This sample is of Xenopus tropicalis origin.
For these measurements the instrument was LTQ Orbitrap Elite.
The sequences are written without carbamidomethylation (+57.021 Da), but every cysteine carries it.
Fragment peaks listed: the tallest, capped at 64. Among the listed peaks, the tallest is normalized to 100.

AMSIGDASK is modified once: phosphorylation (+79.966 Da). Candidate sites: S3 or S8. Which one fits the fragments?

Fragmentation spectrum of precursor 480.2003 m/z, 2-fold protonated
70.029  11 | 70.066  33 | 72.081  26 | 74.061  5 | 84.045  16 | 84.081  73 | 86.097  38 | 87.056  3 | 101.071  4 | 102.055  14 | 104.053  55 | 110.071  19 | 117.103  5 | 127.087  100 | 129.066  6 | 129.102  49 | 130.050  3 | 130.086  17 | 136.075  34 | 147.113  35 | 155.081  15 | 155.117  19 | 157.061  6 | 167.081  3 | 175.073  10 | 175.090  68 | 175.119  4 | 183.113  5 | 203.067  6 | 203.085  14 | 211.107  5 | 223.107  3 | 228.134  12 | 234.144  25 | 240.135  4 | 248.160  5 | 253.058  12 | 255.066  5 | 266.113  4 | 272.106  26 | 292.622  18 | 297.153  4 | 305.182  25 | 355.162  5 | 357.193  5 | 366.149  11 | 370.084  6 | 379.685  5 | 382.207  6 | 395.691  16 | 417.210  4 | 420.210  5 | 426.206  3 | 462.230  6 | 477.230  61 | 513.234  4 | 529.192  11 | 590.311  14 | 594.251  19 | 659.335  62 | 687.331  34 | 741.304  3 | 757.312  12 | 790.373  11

It sits on S3: AMS[+79.9663]IGDASK. When tested against y2 at 234.144, y3 at 305.182 and y5 at 477.230, the placement at S3 holds and the placement at S8 does not.

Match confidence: near certain
Peak labels:
ion	m/z
imm(K-NH3)	84.081
a2	175.090
y7-H3PO4	659.335
y5	477.230
imm(M)	104.053
y1-H2O	129.102
imm(L/I)	86.097
y1	147.113
b3-H3PO4	272.106
y3	305.182
y2	234.144
y1-NH3	130.086
y8-H3PO4 2+	395.691
b2	203.085
y6	590.311
y7	757.312
y8-H3PO4	790.373
b3	370.084
y4	420.210